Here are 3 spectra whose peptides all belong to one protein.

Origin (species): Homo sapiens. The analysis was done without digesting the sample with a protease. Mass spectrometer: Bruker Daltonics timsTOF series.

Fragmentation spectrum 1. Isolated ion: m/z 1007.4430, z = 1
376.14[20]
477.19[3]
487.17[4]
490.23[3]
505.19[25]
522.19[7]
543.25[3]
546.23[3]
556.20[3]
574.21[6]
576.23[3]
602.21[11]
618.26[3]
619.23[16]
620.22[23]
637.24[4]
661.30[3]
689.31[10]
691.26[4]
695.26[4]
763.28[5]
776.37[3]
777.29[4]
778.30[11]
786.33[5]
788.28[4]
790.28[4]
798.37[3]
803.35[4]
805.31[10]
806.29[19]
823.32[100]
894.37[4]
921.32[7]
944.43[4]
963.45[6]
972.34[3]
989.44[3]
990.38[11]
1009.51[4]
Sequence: LAPYDENW
Estimated confidence: 0.99
Runners-up: none
Matched peaks:
ion	m/z
y6	823.32
y7	894.37
b6	689.31
b7	803.35
y6-H2O	805.31
y6-NH3	806.29
b7-NH3	786.33
prec-H2O	989.44
PYD internal	376.14
PYDE internal	505.19
YDEN internal	522.19
PYDEN internal	619.23

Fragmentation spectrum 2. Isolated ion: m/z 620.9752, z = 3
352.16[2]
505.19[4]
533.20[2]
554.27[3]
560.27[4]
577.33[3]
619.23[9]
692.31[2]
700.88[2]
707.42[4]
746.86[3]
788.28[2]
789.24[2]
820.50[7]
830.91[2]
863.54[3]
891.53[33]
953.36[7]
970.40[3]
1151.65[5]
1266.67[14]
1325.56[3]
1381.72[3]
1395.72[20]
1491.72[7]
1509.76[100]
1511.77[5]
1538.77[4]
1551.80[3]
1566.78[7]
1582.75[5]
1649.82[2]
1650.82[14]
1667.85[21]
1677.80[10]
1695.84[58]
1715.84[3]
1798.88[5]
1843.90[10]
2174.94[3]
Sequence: LAKHKELAPYDENWF
Estimated confidence: 0.99
Runners-up: none
Matched peaks:
ion	m/z
y2	352.16
y7	970.40
b6	707.42
b7	820.50
b8	891.53
b10	1151.65
b11	1266.67
b12	1395.72
b13	1509.76
b14	1695.84
y7-NH3	953.36
b13-H2O	1491.72
b13-NH3(2+)	746.86
b14-H2O	1677.80
a8	863.54
a14	1667.85
PYDE internal	505.19
PYDEN internal	619.23

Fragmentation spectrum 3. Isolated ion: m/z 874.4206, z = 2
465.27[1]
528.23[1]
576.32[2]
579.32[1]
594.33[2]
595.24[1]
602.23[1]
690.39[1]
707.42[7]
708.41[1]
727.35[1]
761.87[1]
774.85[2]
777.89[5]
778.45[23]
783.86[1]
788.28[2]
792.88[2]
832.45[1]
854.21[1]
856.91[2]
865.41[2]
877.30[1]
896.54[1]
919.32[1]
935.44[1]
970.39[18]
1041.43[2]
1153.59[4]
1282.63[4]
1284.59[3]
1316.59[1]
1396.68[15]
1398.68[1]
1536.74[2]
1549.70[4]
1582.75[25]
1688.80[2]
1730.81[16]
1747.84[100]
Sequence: AKHKELAPYDENWF
Estimated confidence: 0.99
Runners-up: none
Matched peaks:
ion	m/z
y4	595.24
y7	970.39
y8	1041.43
y12(2+)	774.85
b5	594.33
b6	707.42
b7	778.45
b10	1153.59
b11	1282.63
b12	1396.68
b13	1582.75
b5-H2O	576.32
b6-NH3	690.39
prec-H2O(2+)	865.41
prec	1747.84

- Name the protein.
  Small ribosomal subunit protein eS19 (RPS19, P39019).

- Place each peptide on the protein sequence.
  LAKHKELAPYDENWF (39-53), AKHKELAPYDENWF (40-53), LAPYDENW (45-52).

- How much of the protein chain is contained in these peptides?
  The covered part amounts to 15 of 145 residues (10%).